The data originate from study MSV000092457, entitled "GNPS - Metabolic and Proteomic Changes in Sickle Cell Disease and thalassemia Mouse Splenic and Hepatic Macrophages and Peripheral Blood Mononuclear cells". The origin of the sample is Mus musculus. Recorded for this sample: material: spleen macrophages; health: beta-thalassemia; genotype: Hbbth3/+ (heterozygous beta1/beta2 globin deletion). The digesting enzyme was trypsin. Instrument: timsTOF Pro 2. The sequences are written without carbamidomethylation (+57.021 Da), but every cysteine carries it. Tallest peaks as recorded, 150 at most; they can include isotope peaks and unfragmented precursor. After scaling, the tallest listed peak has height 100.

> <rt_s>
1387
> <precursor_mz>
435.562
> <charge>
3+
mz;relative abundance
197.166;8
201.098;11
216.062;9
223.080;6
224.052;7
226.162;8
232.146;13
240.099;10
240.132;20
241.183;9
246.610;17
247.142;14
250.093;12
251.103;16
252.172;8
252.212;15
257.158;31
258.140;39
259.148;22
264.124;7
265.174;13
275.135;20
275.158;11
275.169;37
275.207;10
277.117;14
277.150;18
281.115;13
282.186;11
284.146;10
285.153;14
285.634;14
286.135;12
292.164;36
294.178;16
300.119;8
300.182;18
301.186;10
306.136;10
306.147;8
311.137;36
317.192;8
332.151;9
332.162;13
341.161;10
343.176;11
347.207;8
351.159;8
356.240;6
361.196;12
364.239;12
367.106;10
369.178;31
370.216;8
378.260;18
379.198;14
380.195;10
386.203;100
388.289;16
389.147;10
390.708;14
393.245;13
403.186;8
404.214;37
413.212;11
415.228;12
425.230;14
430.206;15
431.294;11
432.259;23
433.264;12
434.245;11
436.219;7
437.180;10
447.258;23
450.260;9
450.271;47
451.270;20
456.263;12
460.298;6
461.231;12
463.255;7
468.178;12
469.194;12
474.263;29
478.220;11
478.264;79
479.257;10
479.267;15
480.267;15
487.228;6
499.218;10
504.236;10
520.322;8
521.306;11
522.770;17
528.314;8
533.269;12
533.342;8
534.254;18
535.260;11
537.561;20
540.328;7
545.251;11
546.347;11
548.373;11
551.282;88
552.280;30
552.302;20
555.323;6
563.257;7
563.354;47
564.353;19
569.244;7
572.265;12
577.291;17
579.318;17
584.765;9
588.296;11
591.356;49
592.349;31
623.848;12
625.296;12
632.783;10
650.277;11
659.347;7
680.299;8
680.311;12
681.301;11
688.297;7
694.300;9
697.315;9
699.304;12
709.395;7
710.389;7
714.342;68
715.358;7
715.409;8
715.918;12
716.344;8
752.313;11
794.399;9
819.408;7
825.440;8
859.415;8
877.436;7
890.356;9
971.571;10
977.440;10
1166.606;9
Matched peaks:
ion	m/z
y2	275.17
y3	404.21
y4	551.28
y5	714.34
b2	292.16
b3	379.20
b4	478.26
b5	591.36
y2-NH3	258.14
y3-H2O	386.20
y4-H2O	533.27
y4-NH3	534.25
y5-NH3	697.32
b2-NH3	275.14
b4-NH3	461.23
a4	450.27
a5	563.35
YSVL internal	463.26
a4 isotope	451.27
b4 isotope	479.27
y4-NH3 isotope	535.26
y4 isotope	552.28
a5 isotope	564.35
Best candidate: KYSVLYFEQK
Confidence: confident
Backbone bonds with an ion: 7 of 9
Neutral mass: 1303.664 Da